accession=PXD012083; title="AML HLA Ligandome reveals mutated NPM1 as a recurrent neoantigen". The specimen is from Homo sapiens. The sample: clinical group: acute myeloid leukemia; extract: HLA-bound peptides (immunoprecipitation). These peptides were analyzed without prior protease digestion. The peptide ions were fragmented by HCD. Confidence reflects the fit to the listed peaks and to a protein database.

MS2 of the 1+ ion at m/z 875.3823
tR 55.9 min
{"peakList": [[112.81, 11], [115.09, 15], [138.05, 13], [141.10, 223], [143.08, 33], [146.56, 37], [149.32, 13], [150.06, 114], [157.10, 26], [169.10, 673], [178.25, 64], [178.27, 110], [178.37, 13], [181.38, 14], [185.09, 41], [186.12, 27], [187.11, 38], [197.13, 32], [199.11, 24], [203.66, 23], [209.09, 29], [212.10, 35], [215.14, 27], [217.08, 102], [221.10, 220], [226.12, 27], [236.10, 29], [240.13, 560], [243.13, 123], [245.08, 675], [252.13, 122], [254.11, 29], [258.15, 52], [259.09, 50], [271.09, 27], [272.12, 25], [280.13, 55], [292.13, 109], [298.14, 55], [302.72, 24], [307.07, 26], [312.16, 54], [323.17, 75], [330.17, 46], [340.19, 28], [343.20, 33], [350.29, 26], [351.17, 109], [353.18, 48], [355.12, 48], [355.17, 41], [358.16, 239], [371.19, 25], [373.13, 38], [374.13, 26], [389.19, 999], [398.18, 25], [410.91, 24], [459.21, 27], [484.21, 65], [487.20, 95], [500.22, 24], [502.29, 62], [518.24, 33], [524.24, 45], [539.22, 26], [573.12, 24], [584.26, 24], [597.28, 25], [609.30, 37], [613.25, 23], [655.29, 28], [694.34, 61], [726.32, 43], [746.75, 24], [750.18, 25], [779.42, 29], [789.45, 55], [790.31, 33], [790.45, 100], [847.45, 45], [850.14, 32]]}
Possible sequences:
* DEIEPAAM (0.99)
Mods: none
Chemical formula: C36H58N8O15S
Share of listed intensity explained: 67%
Cleavages seen: 6 of 7
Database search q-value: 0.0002
Protein: Nucleolin (NCL, P19338)
Order not shown by the fragments: D1-E2
Peaks accounted for: [(150.06, "y1 +M"), (221.10, "y2 +A"), (292.13, "y3 +A"), (389.19, "y4 +P"), (245.08, "b2 +DE"), (358.16, "b3 +I"), (487.20, "b4 +E"), (584.26, "b5 +P"), (655.29, "b6 +A"), (726.32, "b7 +A"), (500.22, "y5-18"), (217.08, "a2"), (330.17, "a3"), (459.21, "a4"), (115.09, "int(AA-28)"), (141.10, "int(PA-28)"), (143.08, "int(AA)"), (169.10, "int(PA)"), (215.14, "int(EI-28)"), (240.13, "int(PAA)"), (243.13, "int(EI)"), (280.13, "int(EPA-18)"), (298.14, "int(EPA)"), (340.19, "int(IEP)")]